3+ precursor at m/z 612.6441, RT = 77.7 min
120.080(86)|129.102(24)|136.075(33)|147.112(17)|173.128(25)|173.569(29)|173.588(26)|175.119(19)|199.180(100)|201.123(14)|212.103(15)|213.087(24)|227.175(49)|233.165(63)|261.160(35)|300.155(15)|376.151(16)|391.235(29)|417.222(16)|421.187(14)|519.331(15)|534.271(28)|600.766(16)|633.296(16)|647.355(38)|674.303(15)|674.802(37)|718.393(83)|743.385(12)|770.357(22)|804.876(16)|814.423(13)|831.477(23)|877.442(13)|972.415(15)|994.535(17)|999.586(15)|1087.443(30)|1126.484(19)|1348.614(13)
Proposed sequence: LILADALC(mmts)YAHTFNPK, probability 90%
Mods: methylthio (MMTS) blocking on C8; Chemical formula: C84H130N20O22S2; Calculated mass: 1834.9110 Da; Precursor error: -0.3 ppm; Matched intensity: 33%; Cleavages seen: 5 of 15; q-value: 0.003; From protein: Cytosol aminopeptidase (Lap3, Q9CPY7); Position in protein: 369-384; Species: Mus musculus; Precursor neutral mass: 1834.910 Da
What each peak is: 120.080 = imm F | 129.102 = y1-H2O | 136.075 = imm Y | 147.112 = y1 | 199.180 = a2 | 227.175 = b2 | 300.155 = int. LAD | 743.385 = y6 | 814.423 = y7 | 1126.484 = y9
Likely interfering peptide: ILFIFIDSDHTDNQR [z=3] - 175.119 = y1 | 417.222 = y3 | 633.296 = y5 | 770.357 = y6 | 972.415 = y8 | 1087.443 = y9

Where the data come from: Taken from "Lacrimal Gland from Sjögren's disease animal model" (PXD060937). organism=Mus musculus. The sample: material: lacrimal gland; strain: BALB/c; health: healthy control; time: 38 weeks of age; extract: urea lysate, S-Trap tryptic digest. The protein sample was treated with trypsin for digestion. The spectra come from Orbitrap Fusion ETD, and fragmentation was by HCD.